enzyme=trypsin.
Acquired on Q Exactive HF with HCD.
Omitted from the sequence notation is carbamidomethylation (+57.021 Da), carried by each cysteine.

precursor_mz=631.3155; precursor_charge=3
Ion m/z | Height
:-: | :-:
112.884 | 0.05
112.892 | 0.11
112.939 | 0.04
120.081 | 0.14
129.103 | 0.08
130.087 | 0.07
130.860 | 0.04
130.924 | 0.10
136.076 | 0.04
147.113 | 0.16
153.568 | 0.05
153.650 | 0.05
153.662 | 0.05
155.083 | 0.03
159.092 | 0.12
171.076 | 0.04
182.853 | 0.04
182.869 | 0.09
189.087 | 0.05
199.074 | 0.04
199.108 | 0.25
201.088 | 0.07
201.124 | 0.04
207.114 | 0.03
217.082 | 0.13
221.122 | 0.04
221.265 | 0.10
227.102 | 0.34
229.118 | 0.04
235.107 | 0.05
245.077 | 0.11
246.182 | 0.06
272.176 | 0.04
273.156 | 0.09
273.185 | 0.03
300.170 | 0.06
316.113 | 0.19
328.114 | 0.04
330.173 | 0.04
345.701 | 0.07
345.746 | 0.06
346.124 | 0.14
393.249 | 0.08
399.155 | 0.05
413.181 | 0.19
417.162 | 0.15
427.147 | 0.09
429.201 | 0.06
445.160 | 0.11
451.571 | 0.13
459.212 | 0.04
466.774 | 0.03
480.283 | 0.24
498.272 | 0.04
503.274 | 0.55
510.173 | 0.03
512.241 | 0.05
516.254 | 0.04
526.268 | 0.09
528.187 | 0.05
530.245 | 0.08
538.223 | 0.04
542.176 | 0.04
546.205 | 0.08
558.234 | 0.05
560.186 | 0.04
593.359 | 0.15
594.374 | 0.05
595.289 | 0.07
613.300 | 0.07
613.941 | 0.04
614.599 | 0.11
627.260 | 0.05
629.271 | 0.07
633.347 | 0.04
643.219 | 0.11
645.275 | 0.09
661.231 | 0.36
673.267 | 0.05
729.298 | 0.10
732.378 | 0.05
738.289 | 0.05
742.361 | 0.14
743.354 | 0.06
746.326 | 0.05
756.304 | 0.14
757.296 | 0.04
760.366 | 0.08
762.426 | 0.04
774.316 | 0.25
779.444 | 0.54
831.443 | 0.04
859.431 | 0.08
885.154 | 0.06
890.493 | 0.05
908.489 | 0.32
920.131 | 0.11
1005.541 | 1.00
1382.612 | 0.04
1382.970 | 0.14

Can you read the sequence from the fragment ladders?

Neutral precursor mass: 1890.925 Da, from m/z 631.3155 at charge 3+.

y ladder (C-terminus first), start = water + proton (19.018):
y1 147.113: +128.095 = K
y2 246.182: +99.069 = V
y3 393.249: +147.067 = F
y4 480.283: +87.034 = S
y6 779.444: +299.161 = possibly L/I + W (order not shown)
y7 908.489: +129.045 = E
y8 1005.541: +97.052 = P
Last y ion to whole peptide (MH+): 886.39 = a gap of unknown composition

Stepping through the b ions from the N-terminus, beginning from a proton (1.007):
b2 217.082: +216.075 = possibly D + T, or E + S (order not shown)
b3 346.124: +129.042 = E
b4 417.162: +71.038 = A
b5 546.205: +129.043 = E
b6 661.231: +115.026 = D
b7 774.316: +113.085 = L/I

Given the precursor mass, the b ion at 774.316 and the y ion at 1005.541 break bonds that are 113.08 apart: L/I

The steps fix <gap 216.075>EAEDLLPE<gap 299.161>SFVK, where a mass stands for residues that they leave open. Any L could be I.

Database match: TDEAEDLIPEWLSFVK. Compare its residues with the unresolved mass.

216.075 = TD (calculated 216.075)
299.161 = WL (calculated 299.163)
Whole peptide: calculated 1890.925 Da, measured 1890.925.

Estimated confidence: high
Explained peaks: 1005.541 y(8) | 503.274 y(8) 2+ | 779.444 y(6) | 661.231 b(6) | 227.102 internal PE | 908.489 y(7) | 774.316 b(7) | 199.108 internal PE-CO | 480.283 y(4) | 316.113 internal DEA | 413.181 internal PEW | 147.113 y(1) | 417.162 b(4) | 346.124 b(3) | 120.081 imm(F) | 756.304 b(7)-H2O | 217.082 b(2) | 159.092 imm(W) | 245.077 internal DE | 643.219 b(6)-H2O | 445.160 internal DEAE | 526.268 internal IPEW | 760.366 internal PEWLSF | 129.103 y(1)-H2O | 546.205 b(5) | 393.249 y(3) | 613.300 internal PEWLS | 201.088 internal EA | 130.087 y(1)-NH3 | 246.182 y(2) | 300.170 internal WL | 429.201 internal AEDL | 189.087 a(2) | 235.107 internal SF | 399.155 b(4)-H2O | 746.326 a(7) | 201.124 internal LS | 762.426 y(6)-NH3 | 229.118 internal DL | 328.114 b(3)-H2O | 199.074 b(2)-H2O | 272.176 internal WL-CO | 207.114 internal SF-CO